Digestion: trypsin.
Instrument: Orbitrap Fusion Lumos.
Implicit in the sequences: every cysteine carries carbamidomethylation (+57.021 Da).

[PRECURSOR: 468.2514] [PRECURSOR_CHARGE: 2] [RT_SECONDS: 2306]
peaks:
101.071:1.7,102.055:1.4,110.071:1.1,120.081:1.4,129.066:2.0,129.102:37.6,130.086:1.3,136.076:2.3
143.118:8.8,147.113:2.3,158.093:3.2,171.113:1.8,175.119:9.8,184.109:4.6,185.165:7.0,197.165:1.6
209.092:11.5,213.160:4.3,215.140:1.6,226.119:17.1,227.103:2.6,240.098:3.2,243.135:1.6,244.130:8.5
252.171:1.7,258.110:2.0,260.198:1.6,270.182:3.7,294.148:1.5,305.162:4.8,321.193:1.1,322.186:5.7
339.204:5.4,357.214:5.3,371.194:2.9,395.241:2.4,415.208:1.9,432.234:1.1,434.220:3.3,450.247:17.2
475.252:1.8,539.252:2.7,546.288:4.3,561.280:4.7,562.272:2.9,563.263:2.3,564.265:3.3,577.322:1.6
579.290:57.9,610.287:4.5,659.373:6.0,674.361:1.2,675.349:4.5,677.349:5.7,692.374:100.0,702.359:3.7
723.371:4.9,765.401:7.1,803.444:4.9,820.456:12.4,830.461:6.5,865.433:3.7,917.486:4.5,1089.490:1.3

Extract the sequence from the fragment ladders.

Charge 2+ and m/z 468.2514 put the neutral mass of the precursor at 934.488 Da.

y series, reading in from the C-terminus, initial value water plus a proton (19.018):
y1 175.119: +156.101 = R
y2 322.186: +147.067 = F
y3 450.247: +128.061 = Q
y4 579.290: +129.043 = E
y5 692.374: +113.084 = L/I
From the final y ion to the full peptide (MH+): 243.12 = a gap (could be D + K, or R + S, in either order)

b series, read from the N-terminus, beginning at a proton (1.007):
b2 244.130: +243.123 = a gap (could be D + K, or R + S, in either order)
b3 357.214: +113.084 = L/I

Partial sequence: [243.123 Da]LEQFR. L stands for leucine or isoleucine, which have the same mass.

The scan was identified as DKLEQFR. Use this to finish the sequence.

243.123: DK, 243.122 by calculation
Total: 934.487 Da calculated, 934.488 Da from the precursor.

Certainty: 99%
Ion assignments: immonium Q at 101.071, immonium E at 102.055, immonium F at 120.081, y1-NH3 at 158.093, y1 at 175.119, int. LE-CO at 215.140, b2-H2O at 226.119, b2-NH3 at 227.103, int. EQ-H2O at 240.098, int. LE at 243.135, b2 at 244.130, int. EQ at 258.110, y2-NH3 at 305.162, y2 at 322.186, b3-H2O at 339.204, b3 at 357.214, int. LEQ at 371.194, y3-H2O at 432.234, y3 at 450.247, y4-H2O at 561.280, y4 at 579.290, y5-H2O at 674.361, y5-NH3 at 675.349, y5 at 692.374, y6-NH3 at 803.444